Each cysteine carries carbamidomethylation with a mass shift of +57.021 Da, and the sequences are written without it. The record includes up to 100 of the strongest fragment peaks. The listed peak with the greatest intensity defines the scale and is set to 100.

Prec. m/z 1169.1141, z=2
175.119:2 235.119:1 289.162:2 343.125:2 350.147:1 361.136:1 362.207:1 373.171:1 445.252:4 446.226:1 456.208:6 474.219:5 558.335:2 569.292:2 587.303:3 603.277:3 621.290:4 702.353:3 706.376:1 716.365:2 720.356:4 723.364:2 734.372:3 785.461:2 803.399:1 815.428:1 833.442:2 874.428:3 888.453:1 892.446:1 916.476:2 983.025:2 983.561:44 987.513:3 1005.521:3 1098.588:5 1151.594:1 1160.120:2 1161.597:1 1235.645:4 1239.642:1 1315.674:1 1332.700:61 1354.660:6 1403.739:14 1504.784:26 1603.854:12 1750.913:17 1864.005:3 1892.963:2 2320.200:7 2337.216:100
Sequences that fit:
* ISGDTIFVTAPHDPTGGIIGVNR, 0.99
PTMs: none
Elemental formula: C103H165N29O33
Mass error: +0.5 ppm
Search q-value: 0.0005
From protein: Clathrin heavy chain (NEMVEDRAFT_v1g163153, A7RVC0)
Neutral mass: 2336.214 Da
Order taken from the database: I1-D4, P14-T15, G16-I18, G20-V21
Ions assigned:
* 175.119 = y1
* 235.119 = internal-PH
* 289.162 = y2
* 350.147 = internal-PHD
* 361.136 = internal-SGDT
* 362.207 = internal-TIF
* 373.171 = b4
* 445.252 = y4
* 446.226 = a5
* 456.208 = b5-H2O
* 474.219 = b5
* 558.335 = y5
* 569.292 = b6-H2O
* 587.303 = b6
* 706.376 = a7
* 716.365 = b7-H2O
* 734.372 = b7
* 785.461 = y8
* 815.428 = b8-H2O
* 833.442 = b8
* 916.476 = b9-H2O
* 983.025 = y19²⁺
* 983.561 = y10
* 987.513 = b10-H2O
* 1005.521 = b10
* 1098.588 = y11
* 1235.645 = y12
* 1239.642 = b12
* 1315.674 = y13-NH3
* 1332.700 = y13
* 1354.660 = b13
* 1403.739 = y14
* 1504.784 = y15
* 1603.854 = y16
* 1750.913 = y17
* 1864.005 = y18
* 1892.963 = b19
* 2337.216 = parent

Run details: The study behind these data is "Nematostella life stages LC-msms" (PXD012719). The sample was taken from Nematostella vectensis. Enzyme: trypsin. Acquisition instrument: Q Exactive. The peak lists were processed by MaxQuant, which moves fragments of known charge to their 1+ m/z.